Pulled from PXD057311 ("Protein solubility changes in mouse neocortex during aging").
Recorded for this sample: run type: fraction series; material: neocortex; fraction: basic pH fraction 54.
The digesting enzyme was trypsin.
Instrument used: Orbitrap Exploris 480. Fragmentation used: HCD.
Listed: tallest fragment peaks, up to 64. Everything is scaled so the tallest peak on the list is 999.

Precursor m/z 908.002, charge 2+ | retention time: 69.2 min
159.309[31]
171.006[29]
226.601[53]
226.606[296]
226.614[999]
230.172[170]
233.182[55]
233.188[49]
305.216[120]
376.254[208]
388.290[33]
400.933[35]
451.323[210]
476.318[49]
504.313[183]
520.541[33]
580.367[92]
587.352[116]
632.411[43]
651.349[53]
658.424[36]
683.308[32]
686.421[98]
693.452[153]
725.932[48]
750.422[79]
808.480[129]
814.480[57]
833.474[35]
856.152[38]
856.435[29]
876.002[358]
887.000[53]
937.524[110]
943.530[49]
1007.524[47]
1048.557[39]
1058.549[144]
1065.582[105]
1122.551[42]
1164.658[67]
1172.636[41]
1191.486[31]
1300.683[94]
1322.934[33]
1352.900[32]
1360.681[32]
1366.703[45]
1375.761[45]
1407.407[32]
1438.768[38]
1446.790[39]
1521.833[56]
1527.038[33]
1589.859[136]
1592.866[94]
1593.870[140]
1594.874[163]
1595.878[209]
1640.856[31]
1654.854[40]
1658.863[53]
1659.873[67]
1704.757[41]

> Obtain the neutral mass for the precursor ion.
Multiplying (m/z − 1.00728) by 2 gives a neutral mass of 1813.989 Da.

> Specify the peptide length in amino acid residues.
The peptide has 10 residues.

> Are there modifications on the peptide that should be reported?
Yes, specifically a TMTpro tag on the N-terminus, oxidation on M3 and a TMTpro tag on K10.

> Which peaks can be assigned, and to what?
451.323 [y1+ +K[TMTpro]], 580.367 [y2+ +E], 693.452 [y3+ +L], 808.480 [y4+ +D], 937.524 [y5+ +E], 1065.582 [y6+ +Q], 1164.658 [y7+ +V], 376.254 [b1+ +[TMTpro]-A], 504.313 [b2+ +Q], 651.349 [b3+ +M[Oxidation]], 750.422 [b4+ +V], 1007.524 [b6+ +QE], 1122.551 [b7+ +D], 1048.557 [y6-NH3+], 587.352 [b3-CH4SO+], 686.421 [b4-CH4SO+], 814.480 [b5-CH4SO+], 943.530 [b6-CH4SO+], 1058.549 [b7-CH4SO+], 1300.683 [b9-CH4SO+], 476.318 [a2+], 876.002 [precursor-CH4SO++], 305.216 [intact tag]

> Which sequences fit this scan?
[TMTpro]-AQM[Oxidation]VQEDLEK[TMTpro] (confidence 99%)

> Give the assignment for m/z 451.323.
Assignment for m/z 451.323: y1+, i.e. the last residue (K), charge 1+.

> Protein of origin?
Moesin (Msn, P26041), residues 449 to 458.